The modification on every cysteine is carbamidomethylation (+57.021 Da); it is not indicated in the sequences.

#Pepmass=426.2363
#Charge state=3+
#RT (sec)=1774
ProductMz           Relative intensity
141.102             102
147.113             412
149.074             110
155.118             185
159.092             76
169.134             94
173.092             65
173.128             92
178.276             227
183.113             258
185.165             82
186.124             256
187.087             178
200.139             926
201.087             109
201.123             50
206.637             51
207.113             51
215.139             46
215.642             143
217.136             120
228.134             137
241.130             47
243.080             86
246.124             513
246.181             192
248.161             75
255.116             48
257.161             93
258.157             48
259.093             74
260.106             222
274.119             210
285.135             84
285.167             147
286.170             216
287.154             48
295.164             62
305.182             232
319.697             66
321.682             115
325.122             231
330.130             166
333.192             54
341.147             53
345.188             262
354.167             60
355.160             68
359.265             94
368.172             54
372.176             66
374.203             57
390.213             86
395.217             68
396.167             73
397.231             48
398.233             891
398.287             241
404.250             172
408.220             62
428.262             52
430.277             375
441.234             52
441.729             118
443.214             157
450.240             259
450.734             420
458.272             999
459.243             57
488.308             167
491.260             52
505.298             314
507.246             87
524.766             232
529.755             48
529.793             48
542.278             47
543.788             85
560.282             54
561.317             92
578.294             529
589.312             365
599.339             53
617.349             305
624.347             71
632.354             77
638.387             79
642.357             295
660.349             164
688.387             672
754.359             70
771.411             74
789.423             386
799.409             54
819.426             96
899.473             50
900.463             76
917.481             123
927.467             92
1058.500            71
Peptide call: TRSIMAEELVK (0.99)
Modifications: none
Mass error: +1.1 ppm
Matched intensity: 29%
From protein: TATA element modulatory factor (TMF1, P82094)
Species: Homo sapiens
Observed mass: 1275.687 Da
Fragment assignments:
147.113 → y1
241.130 → b2-NH3
246.181 → y2
258.157 → b2
330.130 → internal AEE
345.188 → b3
354.167 → internal EEL-H2O
359.265 → y3
372.176 → internal EEL
430.277 → a4
443.214 → internal AEEL
458.272 → b4
488.308 → y4
561.317 → a5
589.312 → b5
599.339 → y5-H2O
617.349 → y5
632.354 → a6
660.349 → b6
688.387 → y6
819.426 → y7
Looks chimeric with: NLMQFHTVGTK, charge 3, m/z 425.89; its peaks: b2 228.134, y2 248.161, y3 305.182, y4 404.250, y5 505.298, y6 642.357, y7 789.423, y8 917.481

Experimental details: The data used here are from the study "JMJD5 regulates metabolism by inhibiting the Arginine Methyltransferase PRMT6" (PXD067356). The study covers Homo sapiens and Mus musculus. Experimental condition: genotype: JMJD5 catalytically dead mutant. Cleaved with trypsin. Fragmentation by HCD; spectra measured on Orbitrap Fusion Lumos.